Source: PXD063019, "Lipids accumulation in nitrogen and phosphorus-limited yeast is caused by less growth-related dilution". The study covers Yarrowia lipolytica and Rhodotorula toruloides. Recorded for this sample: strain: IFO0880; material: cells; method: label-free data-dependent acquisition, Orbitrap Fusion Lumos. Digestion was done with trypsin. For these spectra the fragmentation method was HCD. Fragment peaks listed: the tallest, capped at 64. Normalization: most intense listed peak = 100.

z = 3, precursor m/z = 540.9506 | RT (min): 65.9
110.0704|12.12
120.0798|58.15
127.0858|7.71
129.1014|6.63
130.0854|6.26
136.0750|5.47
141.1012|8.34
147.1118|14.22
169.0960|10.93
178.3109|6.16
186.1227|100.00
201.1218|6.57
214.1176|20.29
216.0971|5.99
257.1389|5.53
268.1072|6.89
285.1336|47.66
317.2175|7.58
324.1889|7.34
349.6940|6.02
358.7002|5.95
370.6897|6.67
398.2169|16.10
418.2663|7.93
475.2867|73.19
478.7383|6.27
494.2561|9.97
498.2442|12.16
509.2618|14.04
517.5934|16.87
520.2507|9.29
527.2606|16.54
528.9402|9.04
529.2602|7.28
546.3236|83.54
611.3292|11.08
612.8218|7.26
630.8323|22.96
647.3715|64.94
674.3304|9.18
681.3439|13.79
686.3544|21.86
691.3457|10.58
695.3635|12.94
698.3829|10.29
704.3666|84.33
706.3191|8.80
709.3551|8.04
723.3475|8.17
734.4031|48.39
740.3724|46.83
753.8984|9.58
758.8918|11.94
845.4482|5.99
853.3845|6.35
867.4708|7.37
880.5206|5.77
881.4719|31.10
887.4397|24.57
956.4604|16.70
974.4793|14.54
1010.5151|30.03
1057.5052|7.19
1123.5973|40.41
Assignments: 147.11 [y1 +K] | 317.22 [y3 +GL] | 418.27 [y4 +T] | 475.29 [y5 +G] | 546.32 [y6 +A] | 647.37 [y7 +T] | 324.19 [y7²⁺] | 734.40 [y8 +S] | 881.47 [y9 +F] | 1010.52 [y10 +E] | 1123.60 [y11 +I] | 630.83 [y12²⁺ +H] | 704.37 [y13²⁺ +F] | 753.90 [y14²⁺ +V] | 214.12 [b2 +NV] | 498.24 [b4 +FH] | 611.33 [b5 +I] | 740.37 [b6 +E] | 370.69 [b6²⁺] | 887.44 [b7 +F] | 974.48 [b8 +S] | 129.10 [y1-H2O] | 130.09 [y1-NH3] | 201.12 [y4-NH3²⁺] | 358.70 [y8-H2O²⁺] | 695.36 [y13-H2O²⁺] | 723.35 [b6-NH3] | 956.46 [b8-H2O] | 478.74 [b8-H2O²⁺] | 1057.51 [b9-H2O] | 529.26 [b9-H2O²⁺] | 186.12 [a2] | 216.10 [internal-GTG] | 257.14 [internal-FH-CO] | 285.13 [internal-FH] | 398.22 [internal-FHI] | 527.26 [internal-FHIE] | 110.07 [immonium H] | 120.08 [immonium F]
Peptide: NVFHIEFSTAGTGLK (99%)
Elemental formula: C74H113N19O22
Calculated mass: 1619.8308 Da
Precursor error: -0.5 ppm
Backbone bonds with an ion: 13 of 14
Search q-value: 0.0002
Measured neutral mass: 1619.830 Da